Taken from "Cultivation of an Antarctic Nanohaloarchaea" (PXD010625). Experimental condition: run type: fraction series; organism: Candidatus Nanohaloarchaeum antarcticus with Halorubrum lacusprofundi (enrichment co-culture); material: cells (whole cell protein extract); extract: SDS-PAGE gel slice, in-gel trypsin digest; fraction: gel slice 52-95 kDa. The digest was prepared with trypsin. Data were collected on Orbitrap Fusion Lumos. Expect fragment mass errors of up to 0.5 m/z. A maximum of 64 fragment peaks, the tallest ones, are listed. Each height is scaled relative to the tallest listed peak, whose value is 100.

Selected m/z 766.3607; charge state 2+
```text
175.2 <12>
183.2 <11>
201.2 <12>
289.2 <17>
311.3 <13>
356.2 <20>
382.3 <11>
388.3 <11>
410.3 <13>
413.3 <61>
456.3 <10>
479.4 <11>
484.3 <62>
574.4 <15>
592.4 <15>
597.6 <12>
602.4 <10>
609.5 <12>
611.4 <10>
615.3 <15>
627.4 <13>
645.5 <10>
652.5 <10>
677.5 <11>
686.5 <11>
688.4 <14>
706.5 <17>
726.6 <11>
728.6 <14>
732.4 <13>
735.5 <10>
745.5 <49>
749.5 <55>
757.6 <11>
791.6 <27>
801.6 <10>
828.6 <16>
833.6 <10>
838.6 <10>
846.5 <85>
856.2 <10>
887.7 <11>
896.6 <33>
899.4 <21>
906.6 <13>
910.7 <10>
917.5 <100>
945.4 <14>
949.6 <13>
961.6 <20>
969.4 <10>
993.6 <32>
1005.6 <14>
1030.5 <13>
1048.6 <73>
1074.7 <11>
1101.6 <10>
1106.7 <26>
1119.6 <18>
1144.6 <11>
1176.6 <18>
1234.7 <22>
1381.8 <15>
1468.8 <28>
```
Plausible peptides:
1) (-17.03)-QIMGAMATGNWVGGR: 99%
Mods: cyclisation to pyroglutamate on the N-terminus | Formula: C65H102N20O19S2 | Calculated monoisotopic mass: 1530.7072 Da | Precursor error: -0.2 ppm | Explained intensity: 47% | Cleavages seen: 11 of 14 | Order taken from the database: Q1-M3
Fragment assignments:
```text
175.2 <12> y1
183.2 <11> n/a
201.2 <12> n/a
289.2 <17> y3
311.3 <13> n/a
356.2 <20> b3
382.3 <11> n/a
388.3 <11> y4
410.3 <13> n/a
413.3 <61> b4
456.3 <10> a5
479.4 <11> n/a
484.3 <62> b5
574.4 <15> y5
592.4 <15> n/a
597.6 <12> n/a
602.4 <10> n/a
609.5 <12> n/a
611.4 <10> n/a
615.3 <15> b6
627.4 <13> n/a
645.5 <10> n/a
652.5 <10> n/a
677.5 <11> n/a
686.5 <11> b7
688.4 <14> y6
706.5 <17> n/a
726.6 <11> n/a
728.6 <14> n/a
732.4 <13> n/a
735.5 <10> n/a
745.5 <49> y7
749.5 <55> n/a
757.6 <11> precursor-H2O^2
791.6 <27> n/a
801.6 <10> n/a
828.6 <16> n/a
833.6 <10> n/a
838.6 <10> n/a
846.5 <85> y8
856.2 <10> n/a
887.7 <11> n/a
896.6 <33> n/a
899.4 <21> n/a
906.6 <13> n/a
910.7 <10> n/a
917.5 <100> y9
945.4 <14> n/a
949.6 <13> n/a
961.6 <20> n/a
969.4 <10> n/a
993.6 <32> n/a
1005.6 <14> n/a
1030.5 <13> n/a
1048.6 <73> y10
1074.7 <11> n/a
1101.6 <10> n/a
1106.7 <26> n/a
1119.6 <18> y11
1144.6 <11> b11
1176.6 <18> y12
1234.7 <22> n/a
1381.8 <15> n/a
1468.8 <28> n/a
```